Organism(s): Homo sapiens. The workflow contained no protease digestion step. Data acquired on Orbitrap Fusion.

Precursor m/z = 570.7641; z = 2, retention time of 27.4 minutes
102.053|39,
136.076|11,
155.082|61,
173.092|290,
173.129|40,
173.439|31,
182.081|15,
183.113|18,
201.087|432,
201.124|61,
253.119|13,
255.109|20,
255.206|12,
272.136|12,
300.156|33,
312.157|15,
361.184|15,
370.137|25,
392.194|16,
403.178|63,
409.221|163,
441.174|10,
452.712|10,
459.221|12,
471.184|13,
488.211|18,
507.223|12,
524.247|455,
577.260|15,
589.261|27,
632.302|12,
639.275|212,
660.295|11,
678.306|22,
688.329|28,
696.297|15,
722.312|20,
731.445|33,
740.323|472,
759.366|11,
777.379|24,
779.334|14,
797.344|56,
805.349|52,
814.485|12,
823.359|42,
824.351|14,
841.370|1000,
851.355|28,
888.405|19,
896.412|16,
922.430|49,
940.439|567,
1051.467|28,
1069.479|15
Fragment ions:
| m/z | ion |
|---|---|
| 182.081 | y1 +Y |
| 253.119 | y2 +A |
| 409.221 | y3 +R |
| 524.247 | y4 +D |
| 639.275 | y5 +D |
| 740.323 | y6 +T |
| 841.370 | y7 +T |
| 940.439 | y8 +V |
| 1069.479 | y9 +E |
| 201.087 | b2 +AE |
| 300.156 | b3 +V |
| 888.405 | b8 |
| 392.194 | y3-17 |
| 507.223 | y4-17 |
| 722.312 | y6-18 |
| 823.359 | y7-18 |
| 824.351 | y7-17 |
| 922.430 | y8-18 |
| 1051.467 | y9-18 |
| 173.092 | a2 |
| 173.129 | internal VT-28 |
| 183.113 | internal VT-18 |
| 201.124 | internal VT |
| 272.136 | internal DR |
| 488.211 | internal TDDR |
| 136.076 | immonium Y |
Proposed peptide: AEVTTDDRAY, probability 0.99
Molecular formula: C47H73N13O20
Share of listed intensity explained: 85%
Backbone bonds with an ion: 9 of 9
Order not fixed by the main ion series: none